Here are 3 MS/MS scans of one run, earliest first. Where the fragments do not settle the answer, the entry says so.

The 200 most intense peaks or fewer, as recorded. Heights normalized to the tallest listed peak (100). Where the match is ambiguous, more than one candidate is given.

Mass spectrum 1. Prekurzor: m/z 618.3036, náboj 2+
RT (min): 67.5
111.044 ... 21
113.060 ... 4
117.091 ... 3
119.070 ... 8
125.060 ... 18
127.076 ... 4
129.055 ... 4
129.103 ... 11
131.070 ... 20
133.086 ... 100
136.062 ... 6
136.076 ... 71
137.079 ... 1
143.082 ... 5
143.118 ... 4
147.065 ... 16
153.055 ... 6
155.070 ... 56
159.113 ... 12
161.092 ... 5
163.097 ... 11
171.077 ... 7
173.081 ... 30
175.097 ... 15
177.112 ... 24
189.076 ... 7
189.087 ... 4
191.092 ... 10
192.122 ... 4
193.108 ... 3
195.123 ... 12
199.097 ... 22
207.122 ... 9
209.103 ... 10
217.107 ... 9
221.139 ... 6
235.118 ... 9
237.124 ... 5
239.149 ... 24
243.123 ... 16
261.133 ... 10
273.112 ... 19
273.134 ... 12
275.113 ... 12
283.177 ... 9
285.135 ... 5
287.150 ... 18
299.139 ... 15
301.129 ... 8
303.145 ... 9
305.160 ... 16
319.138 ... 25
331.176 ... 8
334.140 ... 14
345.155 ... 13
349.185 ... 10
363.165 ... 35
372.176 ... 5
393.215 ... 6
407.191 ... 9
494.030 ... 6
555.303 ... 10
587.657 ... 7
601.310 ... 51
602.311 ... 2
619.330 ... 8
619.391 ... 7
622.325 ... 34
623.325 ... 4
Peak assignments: no ion series assigned
Ranked matches: none found

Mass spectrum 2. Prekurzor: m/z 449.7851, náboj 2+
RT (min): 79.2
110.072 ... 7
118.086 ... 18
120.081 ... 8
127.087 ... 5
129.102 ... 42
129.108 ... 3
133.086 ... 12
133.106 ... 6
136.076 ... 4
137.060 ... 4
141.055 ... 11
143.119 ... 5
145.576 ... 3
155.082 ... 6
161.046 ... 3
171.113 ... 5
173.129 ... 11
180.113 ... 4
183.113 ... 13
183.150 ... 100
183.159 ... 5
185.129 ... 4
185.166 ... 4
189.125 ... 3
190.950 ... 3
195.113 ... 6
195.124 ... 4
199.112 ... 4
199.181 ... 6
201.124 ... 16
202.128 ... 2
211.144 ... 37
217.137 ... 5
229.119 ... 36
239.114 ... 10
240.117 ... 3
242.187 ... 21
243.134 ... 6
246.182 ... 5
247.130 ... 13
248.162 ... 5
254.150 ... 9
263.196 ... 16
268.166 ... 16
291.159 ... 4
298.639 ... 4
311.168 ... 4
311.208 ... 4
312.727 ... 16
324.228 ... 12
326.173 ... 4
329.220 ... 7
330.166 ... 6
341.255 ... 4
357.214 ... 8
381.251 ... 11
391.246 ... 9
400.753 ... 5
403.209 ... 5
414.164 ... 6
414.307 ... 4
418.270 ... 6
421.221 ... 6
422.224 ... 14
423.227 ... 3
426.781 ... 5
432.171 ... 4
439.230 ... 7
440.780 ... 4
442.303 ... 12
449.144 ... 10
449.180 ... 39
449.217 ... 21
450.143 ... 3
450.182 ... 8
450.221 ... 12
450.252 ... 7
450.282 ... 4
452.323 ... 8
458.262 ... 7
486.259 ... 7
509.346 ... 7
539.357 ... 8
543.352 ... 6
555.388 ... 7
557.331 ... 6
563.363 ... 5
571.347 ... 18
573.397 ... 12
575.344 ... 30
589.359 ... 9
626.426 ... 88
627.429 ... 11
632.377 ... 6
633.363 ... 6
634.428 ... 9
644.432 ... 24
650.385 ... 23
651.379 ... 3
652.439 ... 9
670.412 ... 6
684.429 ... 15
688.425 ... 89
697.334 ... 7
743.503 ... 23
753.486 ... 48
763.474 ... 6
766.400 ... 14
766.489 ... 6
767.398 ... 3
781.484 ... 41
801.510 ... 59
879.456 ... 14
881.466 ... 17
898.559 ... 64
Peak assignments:
ion	m/z
y1	118.086
y2	247.130
y5	575.344
y6	688.425
y7	801.510
b2	211.144
b3	324.228
b4	452.323
b5	539.357
b6	652.439
b7	781.484
b7(2+)	391.246
y2-H2O	229.119
y5-H2O	557.331
y6-H2O	670.412
b6-H2O	634.428
b7-H2O	763.474
a2	183.150
parent-H2O(2+)	440.780
parent	898.559
internal LKS-H2O	311.208
internal LKS	329.220
internal SLE	330.166
internal LLKS	442.303
internal KSLE	458.262
Ranked matches:
1. PLLKSLEV: high
Mass error: +2.4 ppm
Further peaks fit a co-eluting peptide: GVVAVLLTK (2+), giving y2 248.162, y5 573.397, y6 644.432, y7 743.503, b8 753.486

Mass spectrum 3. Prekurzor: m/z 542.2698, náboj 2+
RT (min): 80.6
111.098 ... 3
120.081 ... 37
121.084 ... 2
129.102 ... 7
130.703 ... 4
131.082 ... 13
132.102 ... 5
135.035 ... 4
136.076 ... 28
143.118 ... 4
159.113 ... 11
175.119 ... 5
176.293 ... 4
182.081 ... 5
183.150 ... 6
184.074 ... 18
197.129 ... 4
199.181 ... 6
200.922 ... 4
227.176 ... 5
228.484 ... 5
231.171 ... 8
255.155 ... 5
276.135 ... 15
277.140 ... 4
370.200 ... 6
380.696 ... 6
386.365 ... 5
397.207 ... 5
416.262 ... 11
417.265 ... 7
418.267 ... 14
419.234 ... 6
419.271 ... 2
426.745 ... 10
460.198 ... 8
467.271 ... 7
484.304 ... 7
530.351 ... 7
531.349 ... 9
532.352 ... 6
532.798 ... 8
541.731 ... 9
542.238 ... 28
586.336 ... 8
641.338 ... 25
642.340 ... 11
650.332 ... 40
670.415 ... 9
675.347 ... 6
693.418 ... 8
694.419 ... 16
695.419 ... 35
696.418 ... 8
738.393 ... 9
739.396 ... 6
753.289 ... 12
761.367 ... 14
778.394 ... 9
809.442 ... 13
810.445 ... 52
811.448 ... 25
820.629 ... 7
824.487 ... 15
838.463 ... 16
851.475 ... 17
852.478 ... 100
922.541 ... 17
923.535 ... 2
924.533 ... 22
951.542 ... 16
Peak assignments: no ion series assigned
Ranked matches: no peptide assigned

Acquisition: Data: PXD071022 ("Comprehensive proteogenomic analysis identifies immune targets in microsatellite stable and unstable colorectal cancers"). The sample was obtained from Homo sapiens. Recorded for this sample: material: primary tumor tissue (colon); clinical group: gastrointestinal stromal tumor; extract: HLA class I peptides (W6/32 immunoprecipitation). No protease step here; the peptides were measured undigested. Which instrument? Orbitrap Ascend.